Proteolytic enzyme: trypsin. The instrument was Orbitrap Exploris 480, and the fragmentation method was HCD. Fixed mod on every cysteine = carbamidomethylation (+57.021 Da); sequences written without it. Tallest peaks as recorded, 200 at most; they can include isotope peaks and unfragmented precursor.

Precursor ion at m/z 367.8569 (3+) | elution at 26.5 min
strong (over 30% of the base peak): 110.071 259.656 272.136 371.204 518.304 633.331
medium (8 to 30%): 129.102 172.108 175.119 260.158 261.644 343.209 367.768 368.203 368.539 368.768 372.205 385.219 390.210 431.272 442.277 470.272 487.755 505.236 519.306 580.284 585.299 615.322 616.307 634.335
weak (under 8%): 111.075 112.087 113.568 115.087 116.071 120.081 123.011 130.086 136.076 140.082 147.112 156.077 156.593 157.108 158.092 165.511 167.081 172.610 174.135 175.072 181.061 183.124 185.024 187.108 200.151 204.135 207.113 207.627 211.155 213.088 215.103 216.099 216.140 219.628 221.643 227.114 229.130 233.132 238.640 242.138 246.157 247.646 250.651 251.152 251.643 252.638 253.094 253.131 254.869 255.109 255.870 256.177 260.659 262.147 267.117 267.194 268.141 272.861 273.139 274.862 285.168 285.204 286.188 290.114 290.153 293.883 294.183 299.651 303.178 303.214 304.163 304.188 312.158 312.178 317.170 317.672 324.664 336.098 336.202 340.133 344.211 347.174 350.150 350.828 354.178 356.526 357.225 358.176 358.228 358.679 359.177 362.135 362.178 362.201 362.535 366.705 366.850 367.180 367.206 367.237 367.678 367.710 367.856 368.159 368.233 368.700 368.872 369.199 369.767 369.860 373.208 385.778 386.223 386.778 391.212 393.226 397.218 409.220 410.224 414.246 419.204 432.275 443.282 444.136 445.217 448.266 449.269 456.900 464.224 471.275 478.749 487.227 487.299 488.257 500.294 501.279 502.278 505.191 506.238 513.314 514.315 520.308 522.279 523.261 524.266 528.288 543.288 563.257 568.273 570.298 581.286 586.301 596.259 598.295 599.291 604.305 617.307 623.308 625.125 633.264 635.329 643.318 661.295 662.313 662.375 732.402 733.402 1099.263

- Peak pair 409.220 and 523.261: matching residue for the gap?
  The step is 114.041; asparagine (N) has residue mass 114.043 and matches it.

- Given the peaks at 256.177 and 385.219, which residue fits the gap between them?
  Observed difference: 129.042. Matching residue: glutamate (E). Residue mass: 129.043.

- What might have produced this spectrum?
  RVEHGNYAR
Estimated confidence: 99%
Other contenders: nothing close

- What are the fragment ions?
  110.071 (Imm-H), 385.219 (b3), 580.284 (y5), 175.119 (y1), 261.644 (b4^2+), 112.087 (Imm-R-17), 136.076 (Imm-Y), 367.856 (prec^3+), 523.261 (y4), 357.225 (a3), 409.220 (y3), 581.286 (y5 M+1), 386.223 (b3 M+1), 246.157 (y2), 157.108 (y1-18), 347.174 (b6^2+), 256.177 (b2), 262.147 (b4^2+ M+1), 120.081 (b2-17^2+), 391.212 (y3-18), 362.178 (prec-17^3+), 563.257 (y5-17), 158.092 (y1-17), 290.153 (b5^2+), 358.228 (a3 M+1), 252.638 (b4-18^2+), 111.075 (Imm-H M+1), 524.266 (y4 M+1), 229.130 (y2-17), 522.279 (b4), 410.224 (y3 M+1), 253.131 (b4-17^2+), 464.224 (b8^2+)

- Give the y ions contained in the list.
  y1, y2, y3, y4 and y5.

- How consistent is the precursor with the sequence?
  The error is +1.2 ppm relative to the theoretical m/z of 367.8565.

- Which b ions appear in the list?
  b2, b3, b4, b5, b6 and b8.